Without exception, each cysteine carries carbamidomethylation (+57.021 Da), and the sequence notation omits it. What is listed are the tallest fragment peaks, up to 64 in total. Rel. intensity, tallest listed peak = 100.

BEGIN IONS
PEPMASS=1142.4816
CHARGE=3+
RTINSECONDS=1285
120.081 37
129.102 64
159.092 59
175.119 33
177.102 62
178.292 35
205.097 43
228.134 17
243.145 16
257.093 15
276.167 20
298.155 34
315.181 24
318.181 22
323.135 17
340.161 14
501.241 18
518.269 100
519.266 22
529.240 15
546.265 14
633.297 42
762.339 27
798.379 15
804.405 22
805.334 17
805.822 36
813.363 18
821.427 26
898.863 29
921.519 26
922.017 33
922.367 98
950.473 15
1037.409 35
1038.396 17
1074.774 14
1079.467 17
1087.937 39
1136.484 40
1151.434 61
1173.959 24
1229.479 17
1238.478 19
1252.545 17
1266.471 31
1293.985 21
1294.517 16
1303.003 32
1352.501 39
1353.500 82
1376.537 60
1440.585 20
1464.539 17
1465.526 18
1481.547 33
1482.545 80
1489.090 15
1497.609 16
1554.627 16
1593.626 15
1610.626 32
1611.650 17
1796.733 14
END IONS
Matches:
1. GFLNNKFEEGDSSGFWKESN[+0.9840]NDCEDNQTR - probable
2. GFLNNKFEEGDSSGFWKESNN[+0.9840]DCEDNQTR - unlikely
Elemental formula: C143H205N41O56S | Calculated mass: 3424.4175 Da | Precursor error: +1.6 ppm | Share of listed intensity explained: 76% | From protein: ATP-dependent RNA helicase DDX4 (Ddx4, Q61496) | Location: 70-98 | Protein's organism: Mus musculus | Observed mass: 3424.423 Da | Order taken from the database: G1-F2, G10-D11, S12-F15, N26-Q27
What each peak is for the leading candidate:
| m/z | ion |
|---|---|
| 120.081 | imm F |
| 159.092 | imm W |
| 175.119 | y1 |
| 177.102 | a2 |
| 205.097 | b2 |
| 228.134 | int LN |
| 243.145 | int NK |
| 276.167 | y2 |
| 315.181 | int WK |
| 318.181 | b3 |
| 501.241 | y4-17 |
| 518.269 | y4 |
| 529.240 | b5-17 |
| 546.265 | b5 |
| 633.297 | y5 |
| 762.339 | y6 |
| 804.405 | b7-17 |
| 805.822 | y13(2+) |
| 821.427 | b7 |
| 898.863 | y14(2+) |
| 922.367 | y7 |
| 950.473 | b8 |
| 1037.409 | y8 |
| 1087.937 | y18(2+) |
| 1136.484 | precursor-18(3+) |
| 1151.434 | y9 |
| 1173.959 | y20(2+) |
| 1229.479 | y21-18(2+) |
| 1238.478 | y21(2+) |
| 1252.545 | b22(2+) |
| 1266.471 | y10 |
| 1293.985 | y22-18(2+) |
| 1303.003 | y22(2+) |
| 1353.500 | y11 |
| 1376.537 | y23(2+) |
| 1440.585 | y24(2+) |
| 1464.539 | y12-18 |
| 1465.526 | y12-17 |
| 1482.545 | y12 |
| 1489.090 | y25-17(2+) |
| 1497.609 | y25(2+) |
| 1554.627 | y26(2+) |
| 1593.626 | y13-17 |
| 1610.626 | y13 |
| 1796.733 | y14 |

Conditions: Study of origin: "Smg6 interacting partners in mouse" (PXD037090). organism=Mus musculus. Sample conditions: material: chromatoid body from testis; genotype: control (Smg6 floxed, Ngn3-Cre negative); extract: DDX4 immunoprecipitation (chromatoid body isolation). Digest: trypsin. Acquisition details: instrument LTQ Orbitrap Elite, fragmentation HCD.